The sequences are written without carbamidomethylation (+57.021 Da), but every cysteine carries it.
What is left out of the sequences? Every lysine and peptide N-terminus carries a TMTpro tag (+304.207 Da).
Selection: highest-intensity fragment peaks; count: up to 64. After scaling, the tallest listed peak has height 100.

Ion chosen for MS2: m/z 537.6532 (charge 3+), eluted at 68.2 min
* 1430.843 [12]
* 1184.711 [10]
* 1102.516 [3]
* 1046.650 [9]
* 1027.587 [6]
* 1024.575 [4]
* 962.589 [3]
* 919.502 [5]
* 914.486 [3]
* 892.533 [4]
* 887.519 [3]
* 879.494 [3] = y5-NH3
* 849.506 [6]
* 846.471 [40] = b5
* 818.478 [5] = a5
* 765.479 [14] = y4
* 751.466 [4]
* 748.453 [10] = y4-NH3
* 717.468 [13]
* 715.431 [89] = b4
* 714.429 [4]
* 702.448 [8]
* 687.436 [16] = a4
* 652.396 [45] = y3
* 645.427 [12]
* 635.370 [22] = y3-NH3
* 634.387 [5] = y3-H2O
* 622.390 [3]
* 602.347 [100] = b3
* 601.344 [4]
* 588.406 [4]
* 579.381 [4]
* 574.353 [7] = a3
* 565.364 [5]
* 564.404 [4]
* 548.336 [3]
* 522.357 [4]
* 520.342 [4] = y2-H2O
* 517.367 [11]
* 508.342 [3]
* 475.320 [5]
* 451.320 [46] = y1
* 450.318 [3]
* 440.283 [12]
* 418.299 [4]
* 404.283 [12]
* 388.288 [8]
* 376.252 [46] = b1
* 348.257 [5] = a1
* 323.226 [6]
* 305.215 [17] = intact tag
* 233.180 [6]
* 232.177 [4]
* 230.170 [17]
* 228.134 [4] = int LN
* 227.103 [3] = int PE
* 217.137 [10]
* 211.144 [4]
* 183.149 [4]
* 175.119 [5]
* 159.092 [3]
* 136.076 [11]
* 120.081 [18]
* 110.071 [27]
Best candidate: APEIMLNSK
How sure: almost certain
Modifications: only the fixed ones; Formula: C59[13C]14H125N13[15N]4O20S; Monoisotopic mass: 1609.9359 Da; Error: +1.2 ppm; Backbone bonds with an ion: 6 of 8; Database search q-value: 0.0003; Measured neutral mass: 1609.938 Da

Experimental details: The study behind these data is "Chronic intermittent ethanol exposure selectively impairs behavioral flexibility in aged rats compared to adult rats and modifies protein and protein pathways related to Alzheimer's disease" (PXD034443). Species of origin: Rattus norvegicus. Experimental condition: material: hippocampus; time: young adult (8 weeks old at start); tmt mix: ethanol gavage and water gavage rats; fraction: 11. Enzyme used for proteolysis: trypsin. Source instrument: Q Exactive HF.